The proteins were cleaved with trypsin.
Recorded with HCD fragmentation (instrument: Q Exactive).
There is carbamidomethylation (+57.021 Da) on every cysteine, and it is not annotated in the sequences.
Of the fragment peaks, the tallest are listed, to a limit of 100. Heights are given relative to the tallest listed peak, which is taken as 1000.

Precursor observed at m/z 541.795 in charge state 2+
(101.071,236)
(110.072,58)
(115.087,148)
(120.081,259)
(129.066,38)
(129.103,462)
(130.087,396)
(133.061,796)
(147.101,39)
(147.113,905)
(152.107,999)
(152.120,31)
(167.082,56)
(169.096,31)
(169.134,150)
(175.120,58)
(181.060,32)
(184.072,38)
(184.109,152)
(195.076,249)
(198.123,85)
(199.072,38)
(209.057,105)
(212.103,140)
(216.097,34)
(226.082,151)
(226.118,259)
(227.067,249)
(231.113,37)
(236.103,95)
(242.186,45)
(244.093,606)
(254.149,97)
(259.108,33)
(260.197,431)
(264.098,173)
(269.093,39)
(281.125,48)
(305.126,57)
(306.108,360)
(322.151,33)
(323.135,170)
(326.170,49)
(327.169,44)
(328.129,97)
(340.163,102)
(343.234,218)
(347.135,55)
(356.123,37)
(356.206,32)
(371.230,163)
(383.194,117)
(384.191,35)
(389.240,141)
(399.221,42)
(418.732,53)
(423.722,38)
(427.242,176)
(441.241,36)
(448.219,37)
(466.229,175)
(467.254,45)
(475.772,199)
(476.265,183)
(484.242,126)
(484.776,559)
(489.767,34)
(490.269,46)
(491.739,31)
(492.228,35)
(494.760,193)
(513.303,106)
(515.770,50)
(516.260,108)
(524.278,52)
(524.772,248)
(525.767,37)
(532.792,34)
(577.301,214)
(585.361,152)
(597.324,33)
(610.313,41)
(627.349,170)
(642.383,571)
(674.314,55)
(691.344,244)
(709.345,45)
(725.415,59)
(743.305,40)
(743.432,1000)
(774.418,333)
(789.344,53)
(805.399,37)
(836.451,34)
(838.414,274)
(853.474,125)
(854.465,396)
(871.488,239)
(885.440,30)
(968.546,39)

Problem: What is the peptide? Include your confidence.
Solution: NPQTGK[+68.0262]EIK [very high]

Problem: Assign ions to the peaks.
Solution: 101.071: immonium Q, 129.103: y_1-H2O, 130.087: y_1-NH3, 147.113: y_1, 184.109: a_2, 195.076: b_2-NH3, 198.123: PQ-CO internal, 212.103: b_2, 226.118: PQ internal, 242.186: y_2-H2O, 254.149: GK[+68.0262] internal, 260.197: y_2, 322.151: b_3-H2O, 323.135: b_3-NH3, 326.170: K[+68.0262]E internal, 327.169: PQT internal, 340.163: b_3, 371.230: y_3-H2O, 383.194: GK[+68.0262]E internal, 384.191: PQTG internal, 389.240: y_3, 427.242: y_7-H2O^2, 475.772: y_8-H2O^2, 476.265: y_8-NH3^2, 484.242: TGK[+68.0262]E internal, 484.776: y_8^2, 532.792: prec-H2O^2, 585.361: y_4, 642.383: y_5, 725.415: y_6-H2O, 743.432: y_6, 853.474: y_7-H2O, 854.465: y_7-NH3, 871.488: y_7, 968.546: y_8

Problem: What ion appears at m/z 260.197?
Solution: The peak at m/z 260.197 is assigned to y_2, which represents the last 2 residues (IK), charge 1+.

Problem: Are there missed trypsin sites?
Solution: No missed cleavages.

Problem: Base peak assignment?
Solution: At m/z 743.432: y_6, corresponding to the last 6 residues (TGKEIK), charge 1+.

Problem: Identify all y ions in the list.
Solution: y1, y2, y3, y4, y5, y6, y7 and y8.